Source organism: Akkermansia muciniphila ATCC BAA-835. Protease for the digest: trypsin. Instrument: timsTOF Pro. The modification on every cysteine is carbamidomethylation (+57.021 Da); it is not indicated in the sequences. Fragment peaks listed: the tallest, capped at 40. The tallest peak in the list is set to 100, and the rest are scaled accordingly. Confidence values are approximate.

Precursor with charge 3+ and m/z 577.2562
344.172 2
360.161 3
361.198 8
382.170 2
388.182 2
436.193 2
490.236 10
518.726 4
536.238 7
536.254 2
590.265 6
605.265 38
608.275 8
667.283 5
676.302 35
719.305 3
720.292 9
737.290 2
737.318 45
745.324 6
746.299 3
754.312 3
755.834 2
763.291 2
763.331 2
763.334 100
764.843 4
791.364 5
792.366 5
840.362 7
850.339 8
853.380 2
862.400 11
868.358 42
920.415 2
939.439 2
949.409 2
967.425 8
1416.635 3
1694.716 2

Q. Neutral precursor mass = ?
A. M = (m/z − 1.00728) × 3 = 1728.747 Da.

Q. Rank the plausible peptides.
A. NSPHTAEMVSADEWR
How sure: near certain, 99%
Other candidates: nothing close

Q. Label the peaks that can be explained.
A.
ion	m/z
y2	361.198
y3	490.236
y4	605.265
y5	676.302
y6	763.334
y6++	382.170
y7	862.400
y13++	764.843
b4	436.193
b6	608.275
b7	737.318
b8	868.358
b9	967.425
y2-NH3	344.172
y6-H2O	745.324
y13-H2O++	755.834
b6-H2O	590.265
b7-H2O	719.305
b7-NH3	720.292
b7-H2O++	360.161
b9-H2O	949.409
b10-H2O++	518.726
a8	840.362
int(PHTAEM)	667.283

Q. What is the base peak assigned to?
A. Assignment for m/z 763.334: y6, i.e. the last 6 residues (SADEWR), charge 1+.

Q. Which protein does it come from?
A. Glycine dehydrogenase (decarboxylating) (gcvP, B2UNH4), residues 882 to 896.